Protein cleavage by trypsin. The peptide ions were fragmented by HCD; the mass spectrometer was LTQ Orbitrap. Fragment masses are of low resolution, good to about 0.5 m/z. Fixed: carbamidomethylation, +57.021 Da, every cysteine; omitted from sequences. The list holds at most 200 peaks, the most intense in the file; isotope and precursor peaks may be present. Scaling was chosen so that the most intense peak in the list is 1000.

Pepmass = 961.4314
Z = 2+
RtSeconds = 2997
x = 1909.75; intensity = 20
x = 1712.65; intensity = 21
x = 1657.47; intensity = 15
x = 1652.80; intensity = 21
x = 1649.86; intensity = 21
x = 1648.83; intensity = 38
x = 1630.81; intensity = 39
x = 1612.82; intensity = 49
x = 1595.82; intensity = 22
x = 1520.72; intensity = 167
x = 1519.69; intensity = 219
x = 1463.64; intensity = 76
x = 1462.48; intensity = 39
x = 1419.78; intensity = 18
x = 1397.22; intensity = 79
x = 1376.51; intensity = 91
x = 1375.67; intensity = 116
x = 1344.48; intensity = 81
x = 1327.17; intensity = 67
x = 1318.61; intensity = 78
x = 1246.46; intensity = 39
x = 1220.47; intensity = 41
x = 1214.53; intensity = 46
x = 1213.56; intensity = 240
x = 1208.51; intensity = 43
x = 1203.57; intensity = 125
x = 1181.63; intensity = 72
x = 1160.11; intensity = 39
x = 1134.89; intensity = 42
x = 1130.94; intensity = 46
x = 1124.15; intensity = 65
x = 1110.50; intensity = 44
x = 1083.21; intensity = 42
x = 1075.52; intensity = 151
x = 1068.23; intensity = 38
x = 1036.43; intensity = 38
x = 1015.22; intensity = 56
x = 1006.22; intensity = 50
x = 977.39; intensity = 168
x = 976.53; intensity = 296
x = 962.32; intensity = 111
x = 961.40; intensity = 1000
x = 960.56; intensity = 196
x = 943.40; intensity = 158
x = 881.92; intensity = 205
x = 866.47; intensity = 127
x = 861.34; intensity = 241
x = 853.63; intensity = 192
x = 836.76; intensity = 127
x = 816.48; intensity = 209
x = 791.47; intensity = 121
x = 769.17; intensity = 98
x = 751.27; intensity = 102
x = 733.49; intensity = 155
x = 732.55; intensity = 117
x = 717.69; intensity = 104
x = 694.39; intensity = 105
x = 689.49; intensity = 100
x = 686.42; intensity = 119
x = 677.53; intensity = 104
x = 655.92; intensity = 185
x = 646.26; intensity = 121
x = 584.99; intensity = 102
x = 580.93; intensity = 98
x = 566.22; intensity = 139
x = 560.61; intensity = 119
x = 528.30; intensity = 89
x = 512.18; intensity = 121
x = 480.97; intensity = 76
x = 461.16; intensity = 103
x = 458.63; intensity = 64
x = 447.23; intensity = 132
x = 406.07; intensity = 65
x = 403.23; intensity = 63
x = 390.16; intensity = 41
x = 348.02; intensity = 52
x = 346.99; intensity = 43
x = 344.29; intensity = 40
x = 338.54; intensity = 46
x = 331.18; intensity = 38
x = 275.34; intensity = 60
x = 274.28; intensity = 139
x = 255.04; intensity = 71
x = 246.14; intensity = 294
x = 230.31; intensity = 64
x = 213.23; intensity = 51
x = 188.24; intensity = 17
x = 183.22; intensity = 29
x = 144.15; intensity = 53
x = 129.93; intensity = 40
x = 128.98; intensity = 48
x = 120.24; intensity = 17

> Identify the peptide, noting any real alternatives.
CIEGSGDQVDTAELSGGAR [high]

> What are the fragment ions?
246.14 is y2 or a2; 403.23 is b3; 447.23 is y5; 689.49 is y7; 861.34 is y9; 976.53 is y10; 977.39 is y10 isotope; 1075.52 is y11; 1203.57 is y12; 1318.61 is y13; 1344.48 is b13-H2O; 1375.67 is y14; 1376.51 is y14 isotope; 1519.69 is y16; 1520.72 is y16 isotope; 1630.81 is y17-H2O; 1648.83 is y17; 1649.86 is y17 isotope

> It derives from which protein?
dynamin GTPase (dnm2a, A0AB32TD14), residues 343 to 361.

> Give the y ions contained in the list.
y5, y7, y9, y10, y11, y12, y13, y14, y16 and y17.

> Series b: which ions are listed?
b3.